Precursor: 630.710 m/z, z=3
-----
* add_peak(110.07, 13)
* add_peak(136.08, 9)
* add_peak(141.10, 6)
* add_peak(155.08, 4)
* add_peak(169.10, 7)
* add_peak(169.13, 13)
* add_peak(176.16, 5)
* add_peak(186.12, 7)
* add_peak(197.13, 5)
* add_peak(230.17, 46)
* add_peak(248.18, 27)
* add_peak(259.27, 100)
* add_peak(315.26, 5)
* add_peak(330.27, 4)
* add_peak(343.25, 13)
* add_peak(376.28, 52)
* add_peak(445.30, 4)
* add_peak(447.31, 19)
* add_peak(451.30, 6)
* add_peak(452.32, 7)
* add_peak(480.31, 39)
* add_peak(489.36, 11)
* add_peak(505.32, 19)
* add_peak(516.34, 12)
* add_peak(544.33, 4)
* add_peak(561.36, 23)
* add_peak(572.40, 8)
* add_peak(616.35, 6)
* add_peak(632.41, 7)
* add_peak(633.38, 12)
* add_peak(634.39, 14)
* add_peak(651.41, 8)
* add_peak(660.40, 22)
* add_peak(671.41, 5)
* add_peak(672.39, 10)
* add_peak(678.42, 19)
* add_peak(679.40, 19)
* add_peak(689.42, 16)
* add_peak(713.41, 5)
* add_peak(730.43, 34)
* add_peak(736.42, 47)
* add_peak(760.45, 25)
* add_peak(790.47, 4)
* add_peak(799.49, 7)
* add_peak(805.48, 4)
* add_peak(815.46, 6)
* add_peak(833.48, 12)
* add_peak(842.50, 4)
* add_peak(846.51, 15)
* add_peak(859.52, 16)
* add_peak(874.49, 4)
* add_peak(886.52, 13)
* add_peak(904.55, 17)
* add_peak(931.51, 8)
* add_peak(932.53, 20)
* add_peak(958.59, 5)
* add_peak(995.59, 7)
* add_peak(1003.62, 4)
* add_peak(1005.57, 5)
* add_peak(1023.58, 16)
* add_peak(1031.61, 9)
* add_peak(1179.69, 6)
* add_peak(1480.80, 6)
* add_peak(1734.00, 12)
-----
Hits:
1. K[+229.1629]SAYGPVVVAQNAK[+229.1629] | firm, 98%
Elemental formula: C80[13C]8H146N20[15N]2O23 | Calculated monoisotopic mass: 1889.1140 Da | Bonds covered: 12 of 13 | Species: Bacillus subtilis | Neutral mass: 1889.108 Da | Order not shown by the fragments: K1-S2
Assignments:
y1+ 376.28
y2+ 447.31
y3+ 561.36
y4+ 689.42
y5+ 760.45
y6+ 859.52
y7+ 958.59
b2+ 445.30
b3+ 516.34
b4+ 679.40
b5+ 736.42
b6+ 833.48
b8+ 1031.61
y3-NH3+ 544.33
y4-H2O+ 671.41
y4-NH3+ 672.39
y6-NH3+ 842.50
b6-H2O+ 815.46
b12-H2O++ 713.41
a1+ 330.27
a4+ 651.41
a6+ 805.48
a8+ 1003.62
imm Y 136.08
intact tag 230.17

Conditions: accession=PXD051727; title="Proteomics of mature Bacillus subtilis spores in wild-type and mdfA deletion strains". The sample was taken from Bacillus subtilis PY79. Recorded for this sample: strain: PY79; material: mature spores; extract: high pH reversed-phase peptide fraction; fraction: 5. Cleavage enzyme: trypsin. The measurements were made on Orbitrap Fusion.